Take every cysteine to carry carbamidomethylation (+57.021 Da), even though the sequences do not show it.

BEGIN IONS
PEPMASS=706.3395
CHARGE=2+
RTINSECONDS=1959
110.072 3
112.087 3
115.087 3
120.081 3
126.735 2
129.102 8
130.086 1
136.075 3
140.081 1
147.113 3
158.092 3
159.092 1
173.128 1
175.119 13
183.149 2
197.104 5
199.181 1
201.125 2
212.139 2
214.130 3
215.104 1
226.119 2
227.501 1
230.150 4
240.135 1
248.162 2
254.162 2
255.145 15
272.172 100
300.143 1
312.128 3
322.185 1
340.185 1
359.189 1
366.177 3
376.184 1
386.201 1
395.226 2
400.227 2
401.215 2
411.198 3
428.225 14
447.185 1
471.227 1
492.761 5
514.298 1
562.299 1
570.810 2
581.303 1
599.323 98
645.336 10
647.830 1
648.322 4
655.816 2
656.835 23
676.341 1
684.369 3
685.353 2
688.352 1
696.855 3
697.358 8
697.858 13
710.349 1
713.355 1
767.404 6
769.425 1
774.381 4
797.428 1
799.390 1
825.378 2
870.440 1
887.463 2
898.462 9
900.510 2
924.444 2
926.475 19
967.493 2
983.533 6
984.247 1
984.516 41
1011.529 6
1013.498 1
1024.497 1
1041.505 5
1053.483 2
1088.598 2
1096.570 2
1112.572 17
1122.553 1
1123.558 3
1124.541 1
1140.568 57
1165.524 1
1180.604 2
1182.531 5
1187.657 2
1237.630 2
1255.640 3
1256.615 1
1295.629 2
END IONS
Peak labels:
- 147.113: y1 +K
- 248.162: y2 +T
- 395.226: y3 +F
- 581.303: y4 +W
- 710.349: y5 +E
- 825.378: y6 +D
- 924.444: y7 +V
- 1053.483: y8 +E
- 1182.531: y9 +E
- 655.816: y10++ +K
- 230.150: b2 +TK
- 359.189: b3 +E
- 129.102: y1-H2O
- 130.086: y1-NH3
- 212.139: b2-H2O
- 120.081: Imm-F
- 159.092: Imm-W
Peptide candidates:
1. TKEEVDEWFTK (90%)
Mods: none; Mass error: -1.6 ppm; Cleavages seen: 10 of 10; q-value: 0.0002; Protein: mRNA turnover protein 4 homolog (MRTO4, A4FV84); Protein positions: 108-118

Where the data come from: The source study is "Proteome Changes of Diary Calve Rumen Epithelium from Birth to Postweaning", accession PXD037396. organism=Bos taurus. Recorded for this sample: strain: Holstein; material: rumen epithelium. Proteins were proteolysed with trypsin. Fragmentation by HCD; spectra measured on Q Exactive HF.